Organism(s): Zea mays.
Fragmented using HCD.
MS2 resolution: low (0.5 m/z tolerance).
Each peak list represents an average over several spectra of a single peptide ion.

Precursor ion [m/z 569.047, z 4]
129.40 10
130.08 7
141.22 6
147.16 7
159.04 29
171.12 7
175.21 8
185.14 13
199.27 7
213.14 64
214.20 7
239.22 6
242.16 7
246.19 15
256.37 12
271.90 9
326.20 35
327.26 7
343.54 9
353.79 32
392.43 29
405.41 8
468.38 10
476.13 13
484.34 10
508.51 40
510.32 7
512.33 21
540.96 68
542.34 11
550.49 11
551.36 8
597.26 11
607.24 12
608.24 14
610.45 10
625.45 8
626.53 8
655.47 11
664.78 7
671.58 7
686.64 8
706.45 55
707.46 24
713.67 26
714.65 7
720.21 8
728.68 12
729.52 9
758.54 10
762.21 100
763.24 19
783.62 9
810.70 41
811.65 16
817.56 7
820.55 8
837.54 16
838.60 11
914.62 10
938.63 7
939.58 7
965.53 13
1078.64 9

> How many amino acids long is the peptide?
The peptide has 20 residues.

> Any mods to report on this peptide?
Modifications to report: none.

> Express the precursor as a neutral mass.
2272.159 Da, calculated as (m/z − 1.00728) × 4.

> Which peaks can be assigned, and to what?
* 175.21 = y1
* 246.19 = y2
* 512.33 = y4
* 706.45 = y6
* 353.79 = y6^2
* 837.54 = y7
* 965.53 = y8
* 1078.64 = y9
* 608.24 = y10^2
* 664.78 = y11^2
* 713.67 = y12^2
* 476.13 = y12^3
* 762.21 = y13^2
* 508.51 = y13^3
* 810.70 = y14^2
* 540.96 = y14^3
* 468.38 = b5
* 159.04 = immonium W
* 707.46 = y6 13C
* 838.60 = y7 13C

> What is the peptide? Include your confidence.
AAPDLWPPPLHLQMPPHEAR, probability 99%

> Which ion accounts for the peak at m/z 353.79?
Identity of m/z 353.79: y6^2 - the last 6 residues (PPHEAR), charge 2+.

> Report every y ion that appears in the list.
y1, y2, y4, y6, y7, y8, y9, y10, y11, y12, y13 and y14.